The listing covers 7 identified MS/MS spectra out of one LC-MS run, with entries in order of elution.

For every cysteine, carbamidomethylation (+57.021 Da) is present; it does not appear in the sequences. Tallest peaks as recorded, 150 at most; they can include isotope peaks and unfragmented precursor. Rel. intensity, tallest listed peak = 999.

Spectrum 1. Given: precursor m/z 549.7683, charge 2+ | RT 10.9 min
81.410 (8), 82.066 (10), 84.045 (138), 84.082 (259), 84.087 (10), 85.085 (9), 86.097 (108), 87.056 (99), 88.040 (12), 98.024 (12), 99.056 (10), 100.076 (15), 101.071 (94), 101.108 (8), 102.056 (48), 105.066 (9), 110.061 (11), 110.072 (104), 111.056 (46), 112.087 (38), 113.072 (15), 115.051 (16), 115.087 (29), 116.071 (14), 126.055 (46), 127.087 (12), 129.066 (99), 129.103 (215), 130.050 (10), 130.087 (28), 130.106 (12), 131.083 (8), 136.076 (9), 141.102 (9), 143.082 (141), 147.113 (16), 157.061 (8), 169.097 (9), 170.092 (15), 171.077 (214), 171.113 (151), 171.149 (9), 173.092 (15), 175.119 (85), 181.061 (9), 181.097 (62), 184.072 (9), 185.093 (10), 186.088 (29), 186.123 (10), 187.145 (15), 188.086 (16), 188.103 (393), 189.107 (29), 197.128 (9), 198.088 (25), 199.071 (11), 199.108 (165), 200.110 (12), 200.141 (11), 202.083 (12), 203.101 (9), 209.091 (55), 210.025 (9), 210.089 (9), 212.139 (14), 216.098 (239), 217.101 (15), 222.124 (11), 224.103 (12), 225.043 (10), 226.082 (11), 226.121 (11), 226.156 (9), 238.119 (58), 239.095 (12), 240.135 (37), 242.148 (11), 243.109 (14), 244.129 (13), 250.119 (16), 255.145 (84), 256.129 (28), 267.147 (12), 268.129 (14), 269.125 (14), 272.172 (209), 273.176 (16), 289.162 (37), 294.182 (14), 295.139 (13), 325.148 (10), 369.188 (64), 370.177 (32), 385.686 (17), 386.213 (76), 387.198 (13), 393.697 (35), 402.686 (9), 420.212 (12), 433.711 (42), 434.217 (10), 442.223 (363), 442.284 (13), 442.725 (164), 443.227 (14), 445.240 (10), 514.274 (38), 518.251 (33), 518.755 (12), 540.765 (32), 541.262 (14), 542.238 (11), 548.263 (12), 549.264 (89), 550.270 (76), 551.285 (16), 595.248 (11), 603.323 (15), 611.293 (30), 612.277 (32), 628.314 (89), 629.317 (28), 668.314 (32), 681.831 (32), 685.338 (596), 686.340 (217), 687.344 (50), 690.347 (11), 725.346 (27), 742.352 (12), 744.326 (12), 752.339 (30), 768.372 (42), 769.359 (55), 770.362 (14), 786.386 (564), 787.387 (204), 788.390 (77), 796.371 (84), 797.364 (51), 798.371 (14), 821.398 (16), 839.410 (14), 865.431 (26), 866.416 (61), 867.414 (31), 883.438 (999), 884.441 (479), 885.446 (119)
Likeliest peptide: NTPTGNQNPR - 99%
Modified residues: none
Bond coverage: 8 of 9
Precursor neutral mass: 1097.522 Da
Peak assignments: immonium Q-NH3 = 84.045; a1 = 87.056; immonium Q = 101.071; immonium R-NH3 = 112.087; int. TP-CO = 171.113; y1 = 175.119; int. TP-H2O = 181.097; a2 = 188.103; a2 isotope = 189.107; b2-H2O = 198.088; b2-NH3 = 199.071; int. TP = 199.108; int. TP isotope = 200.110; b2 = 216.098; b2 isotope = 217.101; int. PTG-H2O = 238.119; int. NQ = 243.109; y2-NH3 = 255.145; int. PTG = 256.129; y2 = 272.172; y2 isotope = 273.176; b3-H2O = 295.139; y3-NH3 = 369.188; y3 = 386.213; y7++ = 393.697; y8-NH3++ = 433.711; y8-NH3++ isotope = 434.217; y8++ = 442.223; y8++ isotope = 442.725; y8++ 2nd isotope = 443.227; y4 = 514.274; precursor-H2O++ = 540.765; precursor-H2O++ isotope = 541.262; y5-NH3 = 611.293; int. PTGNQN = 612.277; y5 = 628.314; y5 isotope = 629.317; y6-NH3 = 668.314; y6 = 685.338; y6 isotope = 686.340; y6 2nd isotope = 687.344; y7-H2O = 768.372; y7-NH3 = 769.359; y7-NH3 isotope = 770.362; y7 = 786.386; y7 isotope = 787.387; y7 2nd isotope = 788.390; y8-H2O = 865.431; y8-NH3 = 866.416; y8-NH3 isotope = 867.414; y8 = 883.438; y8 isotope = 884.441; y8 2nd isotope = 885.446

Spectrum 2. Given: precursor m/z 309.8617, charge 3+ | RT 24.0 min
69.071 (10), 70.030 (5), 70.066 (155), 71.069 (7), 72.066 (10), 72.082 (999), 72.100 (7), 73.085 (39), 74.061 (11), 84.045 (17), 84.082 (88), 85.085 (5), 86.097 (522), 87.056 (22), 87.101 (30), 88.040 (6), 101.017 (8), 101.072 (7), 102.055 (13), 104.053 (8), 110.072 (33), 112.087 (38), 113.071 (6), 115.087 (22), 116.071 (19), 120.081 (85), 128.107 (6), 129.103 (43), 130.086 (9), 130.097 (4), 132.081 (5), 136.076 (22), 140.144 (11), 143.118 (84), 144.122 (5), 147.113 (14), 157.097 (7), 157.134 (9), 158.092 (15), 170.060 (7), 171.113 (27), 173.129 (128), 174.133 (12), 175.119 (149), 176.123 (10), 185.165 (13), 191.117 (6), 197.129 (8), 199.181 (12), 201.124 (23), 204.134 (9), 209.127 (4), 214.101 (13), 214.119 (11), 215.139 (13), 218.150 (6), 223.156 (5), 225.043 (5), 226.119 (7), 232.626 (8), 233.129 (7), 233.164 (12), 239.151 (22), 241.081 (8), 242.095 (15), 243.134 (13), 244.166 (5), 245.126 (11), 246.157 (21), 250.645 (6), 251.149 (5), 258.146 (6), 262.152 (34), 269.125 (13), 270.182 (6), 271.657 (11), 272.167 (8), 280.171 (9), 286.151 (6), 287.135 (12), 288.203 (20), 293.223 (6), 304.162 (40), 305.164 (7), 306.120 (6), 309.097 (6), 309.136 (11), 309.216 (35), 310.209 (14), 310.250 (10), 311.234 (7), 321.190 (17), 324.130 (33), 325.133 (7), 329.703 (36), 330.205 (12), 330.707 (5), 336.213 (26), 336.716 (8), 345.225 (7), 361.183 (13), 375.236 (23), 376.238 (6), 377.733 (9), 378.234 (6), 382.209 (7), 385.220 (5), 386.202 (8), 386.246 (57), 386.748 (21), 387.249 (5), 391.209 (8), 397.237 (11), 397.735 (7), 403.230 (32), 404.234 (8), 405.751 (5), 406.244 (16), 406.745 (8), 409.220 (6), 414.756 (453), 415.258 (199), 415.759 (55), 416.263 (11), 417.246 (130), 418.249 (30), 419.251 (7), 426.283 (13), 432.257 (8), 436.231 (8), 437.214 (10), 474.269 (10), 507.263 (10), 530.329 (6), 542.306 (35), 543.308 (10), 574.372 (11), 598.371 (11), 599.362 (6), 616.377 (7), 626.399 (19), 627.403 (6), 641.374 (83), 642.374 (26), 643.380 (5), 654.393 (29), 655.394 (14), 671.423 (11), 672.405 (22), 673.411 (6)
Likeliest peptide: VGLVRVER - 99%
Modified residues: none
Bond coverage: 7 of 7
Precursor neutral mass: 926.563 Da
Peak assignments: immonium V = 72.082; immonium V isotope = 73.085; immonium E-H2O = 84.045; immonium L/I = 86.097; immonium L/I isotope = 87.101; immonium E = 102.055; immonium R-NH3 = 112.087; a2 = 129.103; int. GL-CO = 143.118; int. GL-CO isotope = 144.122; b2 = 157.097; y1-NH3 = 158.092; int. GL = 171.113; y1 = 175.119; y1 isotope = 176.123; b3 = 270.182; y4-NH3++ = 271.657; y4++ = 280.171; y2-H2O = 286.151; y2-NH3 = 287.135; y2 = 304.162; y2 isotope = 305.164; y5-NH3++ = 321.190; y5++ = 329.703; y5++ isotope = 330.205; y5++ 2nd isotope = 330.707; y6-NH3++ = 377.733; y6-NH3++ isotope = 378.234; y3-H2O = 385.220; y3-NH3 = 386.202; y6++ = 386.246; y6++ isotope = 386.748; y6++ 2nd isotope = 387.249; y3 = 403.230; y3 isotope = 404.234; y7-H2O++ = 405.751; y7-NH3++ = 406.244; y7-NH3++ isotope = 406.745; y7++ = 414.756; y7++ isotope = 415.258; y7++ 2nd isotope = 415.759; y7++ 3rd isotope = 416.263; int. GLVR = 426.283; y4-NH3 = 542.306; y4-NH3 isotope = 543.308; y5-NH3 = 641.374; y5-NH3 isotope = 642.374; y5-NH3 2nd isotope = 643.380

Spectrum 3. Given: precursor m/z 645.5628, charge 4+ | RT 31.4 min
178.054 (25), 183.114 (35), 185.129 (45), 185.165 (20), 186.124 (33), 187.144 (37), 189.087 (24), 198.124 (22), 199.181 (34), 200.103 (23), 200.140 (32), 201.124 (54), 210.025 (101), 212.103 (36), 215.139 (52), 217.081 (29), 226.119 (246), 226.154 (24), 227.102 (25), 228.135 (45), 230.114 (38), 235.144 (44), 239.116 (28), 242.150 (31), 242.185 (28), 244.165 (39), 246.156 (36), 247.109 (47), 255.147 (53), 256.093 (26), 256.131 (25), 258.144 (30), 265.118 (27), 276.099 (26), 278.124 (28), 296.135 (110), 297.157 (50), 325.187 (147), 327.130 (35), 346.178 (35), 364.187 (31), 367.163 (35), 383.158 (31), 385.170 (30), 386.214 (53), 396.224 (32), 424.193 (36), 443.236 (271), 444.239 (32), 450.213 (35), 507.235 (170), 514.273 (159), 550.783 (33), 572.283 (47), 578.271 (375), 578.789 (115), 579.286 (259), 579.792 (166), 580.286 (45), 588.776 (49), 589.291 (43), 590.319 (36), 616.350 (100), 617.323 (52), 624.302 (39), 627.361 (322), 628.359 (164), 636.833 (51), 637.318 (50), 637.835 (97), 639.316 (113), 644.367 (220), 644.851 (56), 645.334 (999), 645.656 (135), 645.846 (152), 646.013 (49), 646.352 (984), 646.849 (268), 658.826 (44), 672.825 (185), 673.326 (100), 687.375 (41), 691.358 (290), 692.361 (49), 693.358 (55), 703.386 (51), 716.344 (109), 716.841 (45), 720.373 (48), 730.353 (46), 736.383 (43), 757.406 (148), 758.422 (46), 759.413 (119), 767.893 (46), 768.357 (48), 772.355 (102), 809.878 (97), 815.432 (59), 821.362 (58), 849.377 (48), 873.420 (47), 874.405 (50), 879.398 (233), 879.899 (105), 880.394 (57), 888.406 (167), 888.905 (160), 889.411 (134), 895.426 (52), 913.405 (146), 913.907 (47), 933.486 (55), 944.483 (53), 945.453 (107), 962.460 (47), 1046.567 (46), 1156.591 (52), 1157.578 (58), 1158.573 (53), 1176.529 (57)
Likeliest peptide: SAHGASKVYM(ox)QPASEGTGIIAGGAM(ox)R - 90%
Modified residues: oxidation on M10 and oxidation on M25
Bond coverage: 11 of 25
Precursor neutral mass: 2578.222 Da
Peak assignments: int. IAG = 242.150; b6-H2O++ = 247.109; int. PAS = 256.131; int. GAM(ox) = 276.099; b3-H2O = 278.124; b3 = 296.135; int. QPA = 297.157; y7++ = 346.178; int. PASE = 385.170; y4-CH4SO = 386.214; b5 = 424.193; y5-CH4SO = 443.236; y5-CH4SO isotope = 444.239; y4 = 450.213; y5 = 507.235; y6-CH4SO = 514.273; y6 = 578.271; b11++ = 588.776; y7-CH4SO = 627.361; y7-CH4SO isotope = 628.359; b7 = 639.316; b13++ = 672.825; b13++ isotope = 673.326; y7 = 691.358; y7 isotope = 692.361; y15-H2O++ = 693.358; b14++ = 716.344; b14++ isotope = 716.841; b8-H2O = 720.373; b15-NH3++ = 772.355; b18-H2O++ = 879.398; b18-H2O++ isotope = 879.899; b18-H2O++ 2nd isotope = 880.394; b18++ = 888.406; b18++ isotope = 888.905; b18++ 2nd isotope = 889.411; y10-H2O = 944.483; y19-NH3++ = 962.460; b11 = 1176.529

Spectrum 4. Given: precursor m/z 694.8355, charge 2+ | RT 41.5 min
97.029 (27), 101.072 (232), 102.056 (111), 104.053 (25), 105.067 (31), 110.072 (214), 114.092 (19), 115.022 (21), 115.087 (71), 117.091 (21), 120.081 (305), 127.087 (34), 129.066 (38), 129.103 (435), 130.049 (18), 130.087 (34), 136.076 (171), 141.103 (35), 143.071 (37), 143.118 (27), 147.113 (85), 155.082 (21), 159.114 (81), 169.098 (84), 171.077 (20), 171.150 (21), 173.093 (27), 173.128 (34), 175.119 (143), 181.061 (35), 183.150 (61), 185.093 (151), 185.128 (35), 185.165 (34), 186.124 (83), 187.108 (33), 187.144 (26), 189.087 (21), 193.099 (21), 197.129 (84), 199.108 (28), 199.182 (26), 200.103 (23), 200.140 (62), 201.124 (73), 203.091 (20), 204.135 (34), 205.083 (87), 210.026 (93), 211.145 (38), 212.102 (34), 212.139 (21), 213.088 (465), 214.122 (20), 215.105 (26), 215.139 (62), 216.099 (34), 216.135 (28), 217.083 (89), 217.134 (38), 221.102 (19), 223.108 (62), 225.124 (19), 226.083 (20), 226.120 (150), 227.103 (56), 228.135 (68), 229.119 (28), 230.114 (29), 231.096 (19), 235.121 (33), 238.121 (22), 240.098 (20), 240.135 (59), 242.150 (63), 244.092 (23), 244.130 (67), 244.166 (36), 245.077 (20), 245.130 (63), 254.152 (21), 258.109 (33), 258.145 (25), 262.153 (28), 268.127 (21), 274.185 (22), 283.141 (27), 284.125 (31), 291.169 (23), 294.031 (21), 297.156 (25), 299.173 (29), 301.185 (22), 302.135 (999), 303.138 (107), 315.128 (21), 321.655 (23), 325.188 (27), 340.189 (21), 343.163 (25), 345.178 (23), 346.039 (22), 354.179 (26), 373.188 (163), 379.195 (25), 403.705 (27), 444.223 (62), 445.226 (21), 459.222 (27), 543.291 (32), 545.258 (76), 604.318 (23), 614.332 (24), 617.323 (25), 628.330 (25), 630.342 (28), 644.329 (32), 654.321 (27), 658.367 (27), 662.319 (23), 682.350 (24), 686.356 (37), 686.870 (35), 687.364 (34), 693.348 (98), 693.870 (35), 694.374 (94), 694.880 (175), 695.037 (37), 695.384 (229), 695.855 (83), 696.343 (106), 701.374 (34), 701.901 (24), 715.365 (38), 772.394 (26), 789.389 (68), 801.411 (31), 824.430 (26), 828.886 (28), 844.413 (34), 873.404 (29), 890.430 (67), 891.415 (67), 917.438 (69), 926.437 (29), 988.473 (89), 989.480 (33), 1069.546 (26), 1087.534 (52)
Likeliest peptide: TDKEAPFQAVPDA - 99%
Modified residues: none
Bond coverage: 9 of 12
Precursor neutral mass: 1387.656 Da
Peak assignments: immonium Q = 101.072; immonium E = 102.056; immonium F = 120.081; a2 = 189.087; y2 = 205.083; b2 = 217.083; y3-H2O = 284.125; int. QAV = 299.173; y3 = 302.135; y3 isotope = 303.138; b6++ = 321.655; b3 = 345.178; int. PFQ = 373.188; int. APFQ = 444.223; int. APFQ isotope = 445.226; b8++ = 459.222; int. PFQAV = 543.291; b5 = 545.258; b7 = 789.389; y8 = 844.413; b8 = 917.438; b9 = 988.473; b9 isotope = 989.480; b10 = 1087.534

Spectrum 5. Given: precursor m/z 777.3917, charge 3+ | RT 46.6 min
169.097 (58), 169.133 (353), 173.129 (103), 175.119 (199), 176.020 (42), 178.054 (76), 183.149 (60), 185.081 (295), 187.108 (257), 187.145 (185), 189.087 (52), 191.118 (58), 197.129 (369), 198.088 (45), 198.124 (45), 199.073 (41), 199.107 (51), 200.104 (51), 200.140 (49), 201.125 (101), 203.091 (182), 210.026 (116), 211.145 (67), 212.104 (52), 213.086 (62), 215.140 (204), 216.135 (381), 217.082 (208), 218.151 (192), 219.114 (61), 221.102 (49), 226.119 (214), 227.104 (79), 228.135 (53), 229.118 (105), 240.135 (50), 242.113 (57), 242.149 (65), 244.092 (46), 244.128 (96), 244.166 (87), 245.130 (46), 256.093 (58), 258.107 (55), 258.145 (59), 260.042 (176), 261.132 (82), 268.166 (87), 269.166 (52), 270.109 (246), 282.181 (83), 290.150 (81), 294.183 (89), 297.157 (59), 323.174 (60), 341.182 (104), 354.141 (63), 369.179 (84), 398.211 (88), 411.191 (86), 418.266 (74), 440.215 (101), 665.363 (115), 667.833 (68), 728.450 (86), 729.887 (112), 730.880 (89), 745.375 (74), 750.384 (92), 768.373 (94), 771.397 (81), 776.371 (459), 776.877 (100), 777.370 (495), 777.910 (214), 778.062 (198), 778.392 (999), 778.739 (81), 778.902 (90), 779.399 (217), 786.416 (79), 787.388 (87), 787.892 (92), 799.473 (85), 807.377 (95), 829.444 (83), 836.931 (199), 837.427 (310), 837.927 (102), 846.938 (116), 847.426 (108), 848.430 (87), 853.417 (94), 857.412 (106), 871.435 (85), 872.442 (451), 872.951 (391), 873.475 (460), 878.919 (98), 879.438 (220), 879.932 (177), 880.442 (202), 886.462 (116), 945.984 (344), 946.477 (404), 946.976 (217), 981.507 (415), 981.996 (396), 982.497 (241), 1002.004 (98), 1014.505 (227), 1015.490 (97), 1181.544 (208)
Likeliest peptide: GDPVAFAVDEQPRAGTTAESLAK - 90%
Modified residues: none
Bond coverage: 10 of 22
Precursor neutral mass: 2329.153 Da
Peak assignments: y2-H2O = 200.140; y2-NH3 = 201.125; y2 = 218.151; a3 = 242.113; int. PVA = 268.166; b3 = 270.109; int. AFA = 290.150; a4 = 341.182; b4 = 369.179; y4 = 418.266; b5 = 440.215; y13++ = 665.363; y14++ = 729.887; precursor-H2O+++ = 771.397; y15++ = 787.388; y15++ isotope = 787.892; y16++ = 836.931; y16++ isotope = 837.427; y16++ 2nd isotope = 837.927; y17++ = 872.442; y17++ isotope = 872.951; y18++ = 945.984; y19++ = 981.507

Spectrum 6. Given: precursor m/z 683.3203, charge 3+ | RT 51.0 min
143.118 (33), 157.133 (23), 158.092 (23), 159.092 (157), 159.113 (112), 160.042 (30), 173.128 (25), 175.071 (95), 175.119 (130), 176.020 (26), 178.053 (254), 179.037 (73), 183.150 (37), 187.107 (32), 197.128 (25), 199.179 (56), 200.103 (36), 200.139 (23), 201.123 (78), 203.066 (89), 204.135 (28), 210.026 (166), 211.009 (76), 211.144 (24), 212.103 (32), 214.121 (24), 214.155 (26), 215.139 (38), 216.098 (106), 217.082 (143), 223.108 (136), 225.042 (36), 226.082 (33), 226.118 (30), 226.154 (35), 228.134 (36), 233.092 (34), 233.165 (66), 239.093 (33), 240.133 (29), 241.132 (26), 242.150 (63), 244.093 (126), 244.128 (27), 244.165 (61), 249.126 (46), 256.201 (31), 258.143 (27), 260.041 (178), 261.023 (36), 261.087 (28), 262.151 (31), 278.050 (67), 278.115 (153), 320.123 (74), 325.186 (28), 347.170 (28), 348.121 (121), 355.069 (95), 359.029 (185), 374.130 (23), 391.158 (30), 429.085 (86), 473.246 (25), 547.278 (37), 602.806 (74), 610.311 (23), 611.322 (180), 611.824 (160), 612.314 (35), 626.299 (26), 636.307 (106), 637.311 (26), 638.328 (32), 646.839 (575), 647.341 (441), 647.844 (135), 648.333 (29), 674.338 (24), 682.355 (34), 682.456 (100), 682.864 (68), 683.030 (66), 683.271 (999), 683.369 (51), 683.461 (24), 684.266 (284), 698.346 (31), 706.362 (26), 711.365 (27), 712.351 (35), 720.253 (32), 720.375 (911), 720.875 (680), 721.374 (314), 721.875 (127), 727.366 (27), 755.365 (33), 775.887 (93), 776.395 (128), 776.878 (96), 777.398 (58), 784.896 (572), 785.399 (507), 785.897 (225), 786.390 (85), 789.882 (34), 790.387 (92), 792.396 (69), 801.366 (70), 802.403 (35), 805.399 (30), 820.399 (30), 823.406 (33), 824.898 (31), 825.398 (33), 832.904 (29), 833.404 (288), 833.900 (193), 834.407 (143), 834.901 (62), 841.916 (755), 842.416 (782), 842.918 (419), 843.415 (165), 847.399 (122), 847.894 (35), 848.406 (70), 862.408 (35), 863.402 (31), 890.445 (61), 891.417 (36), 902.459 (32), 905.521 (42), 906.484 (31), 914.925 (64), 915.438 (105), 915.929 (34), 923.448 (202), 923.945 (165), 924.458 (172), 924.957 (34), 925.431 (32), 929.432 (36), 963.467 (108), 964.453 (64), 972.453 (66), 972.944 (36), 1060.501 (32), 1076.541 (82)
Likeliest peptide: DSYNEFAQLTSRYPNSR - 99%
Modified residues: none
Bond coverage: 10 of 16
Precursor neutral mass: 2046.939 Da
Peak assignments: y1-NH3 = 158.092; a2 = 175.071; y1 = 175.119; int. LT-H2O = 197.128; int. AQ = 200.103; b2 = 203.066; int. PN = 212.103; int. QL-CO = 214.155; int. LT = 215.139; int. NE-CO = 216.098; int. NE-H2O = 226.082; int. QL = 242.150; int. NE = 244.093; y2 = 262.151; int. YN = 278.115; int. FAQ = 347.170; b3-H2O = 348.121; int. NEF = 391.158; y4 = 473.246; y10-NH3++ = 602.806; y10++ = 611.322; y10++ isotope = 611.824; y5 = 636.307; y5 isotope = 637.311; y11-NH3++ = 638.328; y11++ = 646.839; y11++ isotope = 647.341; y11++ 2nd isotope = 647.844; y12-H2O++ = 711.365; y12++ = 720.375; y12++ isotope = 720.875; y12++ 2nd isotope = 721.374; y12++ 3rd isotope = 721.875; y13-H2O++ = 775.887; y13-H2O++ isotope = 776.395; y13++ = 784.896; y13++ isotope = 785.399; y13++ 2nd isotope = 785.897; y14-H2O++ = 832.904; y14-NH3++ = 833.404; y14-NH3++ isotope = 833.900; y14-NH3++ 2nd isotope = 834.407; y14-NH3++ 3rd isotope = 834.901; y14++ = 841.916; y14++ isotope = 842.416; y14++ 2nd isotope = 842.918; y14++ 3rd isotope = 843.415; y15++ = 923.448; y15++ isotope = 923.945; y8-NH3 = 963.467; y9-NH3 = 1076.541

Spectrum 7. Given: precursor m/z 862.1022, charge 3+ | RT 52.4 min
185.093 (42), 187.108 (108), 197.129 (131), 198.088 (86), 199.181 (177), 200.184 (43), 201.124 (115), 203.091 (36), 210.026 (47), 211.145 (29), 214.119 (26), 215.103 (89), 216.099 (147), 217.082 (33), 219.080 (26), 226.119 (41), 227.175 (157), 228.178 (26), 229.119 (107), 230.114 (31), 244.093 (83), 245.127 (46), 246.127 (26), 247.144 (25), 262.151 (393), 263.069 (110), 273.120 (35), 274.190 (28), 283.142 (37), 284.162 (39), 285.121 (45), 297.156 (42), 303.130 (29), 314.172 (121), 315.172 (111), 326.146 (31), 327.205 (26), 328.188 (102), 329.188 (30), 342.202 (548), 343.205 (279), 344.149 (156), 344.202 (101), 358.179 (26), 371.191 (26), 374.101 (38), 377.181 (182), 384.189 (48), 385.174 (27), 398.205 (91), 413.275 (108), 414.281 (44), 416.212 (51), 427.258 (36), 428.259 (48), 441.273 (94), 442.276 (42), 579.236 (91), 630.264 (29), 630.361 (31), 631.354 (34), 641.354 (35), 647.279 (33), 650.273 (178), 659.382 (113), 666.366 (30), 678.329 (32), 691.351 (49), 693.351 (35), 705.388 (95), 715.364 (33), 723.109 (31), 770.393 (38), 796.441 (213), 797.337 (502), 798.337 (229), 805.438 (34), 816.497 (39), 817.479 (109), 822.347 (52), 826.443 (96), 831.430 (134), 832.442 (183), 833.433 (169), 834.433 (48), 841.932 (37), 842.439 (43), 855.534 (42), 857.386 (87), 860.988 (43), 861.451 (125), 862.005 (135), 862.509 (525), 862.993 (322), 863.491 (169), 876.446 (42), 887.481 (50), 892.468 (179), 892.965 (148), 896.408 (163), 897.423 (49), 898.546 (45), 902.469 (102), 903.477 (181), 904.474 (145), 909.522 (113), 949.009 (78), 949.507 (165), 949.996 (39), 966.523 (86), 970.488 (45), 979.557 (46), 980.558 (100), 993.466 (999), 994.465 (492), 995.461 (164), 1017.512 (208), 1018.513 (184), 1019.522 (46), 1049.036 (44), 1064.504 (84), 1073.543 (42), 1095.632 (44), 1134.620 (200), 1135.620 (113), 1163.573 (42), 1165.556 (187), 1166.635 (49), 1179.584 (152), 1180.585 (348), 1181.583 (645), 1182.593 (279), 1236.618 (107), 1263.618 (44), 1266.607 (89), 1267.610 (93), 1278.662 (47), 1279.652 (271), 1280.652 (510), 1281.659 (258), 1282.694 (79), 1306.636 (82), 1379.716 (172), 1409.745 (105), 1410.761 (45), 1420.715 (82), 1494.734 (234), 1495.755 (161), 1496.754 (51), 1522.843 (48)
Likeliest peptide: ISNTVLKVGDQYTTAPVFASDDSR - 99%
Modified residues: none
Bond coverage: 13 of 23
Precursor neutral mass: 2583.285 Da
Peak assignments: b2 = 201.124; y2-NH3 = 245.127; y2 = 262.151; int. SNT-H2O = 285.121; b3-H2O = 297.156; int. SNT = 303.130; int. TTAP = 371.191; y3 = 377.181; b4-H2O = 398.205; b4 = 416.212; y5 = 579.236; y6 = 650.273; y7 = 797.337; y7 isotope = 798.337; b8 = 855.534; y8 = 896.408; y9 = 993.466; y9 isotope = 994.465; y9 2nd isotope = 995.461; y10 = 1064.504; y11 = 1165.556; y12 = 1266.607; y12 isotope = 1267.610

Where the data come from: Protein cleavage by trypsin. Fragmentation was carried out by HCD, with Q Exactive HF as the instrument.